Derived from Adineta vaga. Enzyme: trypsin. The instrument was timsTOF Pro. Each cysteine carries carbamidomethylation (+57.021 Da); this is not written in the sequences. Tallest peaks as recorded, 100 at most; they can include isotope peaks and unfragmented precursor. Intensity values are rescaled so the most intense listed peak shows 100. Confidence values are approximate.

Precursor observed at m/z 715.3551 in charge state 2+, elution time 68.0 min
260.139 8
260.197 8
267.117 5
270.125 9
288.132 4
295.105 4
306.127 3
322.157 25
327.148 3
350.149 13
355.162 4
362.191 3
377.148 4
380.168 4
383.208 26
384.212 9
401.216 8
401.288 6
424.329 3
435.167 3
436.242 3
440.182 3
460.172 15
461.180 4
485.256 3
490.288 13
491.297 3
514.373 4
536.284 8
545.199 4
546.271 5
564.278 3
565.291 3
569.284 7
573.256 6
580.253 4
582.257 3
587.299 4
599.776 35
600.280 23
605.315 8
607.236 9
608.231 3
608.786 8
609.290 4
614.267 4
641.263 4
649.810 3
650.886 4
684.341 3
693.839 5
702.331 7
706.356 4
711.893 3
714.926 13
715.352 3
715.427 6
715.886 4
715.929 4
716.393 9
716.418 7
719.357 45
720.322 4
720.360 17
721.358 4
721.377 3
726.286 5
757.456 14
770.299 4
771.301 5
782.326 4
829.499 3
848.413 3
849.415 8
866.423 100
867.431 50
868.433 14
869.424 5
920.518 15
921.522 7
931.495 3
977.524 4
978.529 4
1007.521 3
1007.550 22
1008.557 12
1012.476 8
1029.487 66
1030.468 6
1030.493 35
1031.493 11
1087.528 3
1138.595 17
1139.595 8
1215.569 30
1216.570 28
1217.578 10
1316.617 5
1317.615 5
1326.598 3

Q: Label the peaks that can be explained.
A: 260.139 = int. TW-CO; 260.197 = y2; 270.125 = int. TW-H2O; 288.132 = int. TW; 322.157 = int. WY-CO; 350.149 = int. WY; 377.148 = int. FND; 383.208 = b3-H2O; 384.212 = b3-H2O M+1; 401.216 = b3; 490.288 = y4; 536.284 = a4; 546.271 = b4-H2O; 564.278 = b4; 587.299 = y5-H2O; 599.776 = y9-NH3^2; 600.280 = y9-NH3^2 M+1; 605.315 = y5; 649.810 = y10-H2O^2; 702.331 = y6-NH3; 715.352 = parent^2; 719.357 = y6; 720.360 = y6 M+1; 721.358 = y6 M+2; 848.413 = y7-H2O; 866.423 = y7; 867.431 = y7 M+1; 868.433 = y7 M+2; 1029.487 = y8; 1030.493 = y8 M+1; 1031.493 = y8 M+2; 1215.569 = y9; 1216.570 = y9 M+1; 1217.578 = y9 M+2; 1316.617 = y10; 1317.615 = y10 M+1

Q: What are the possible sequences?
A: LTWYFNDTEIK
Conf.: firm
Other contenders: n/a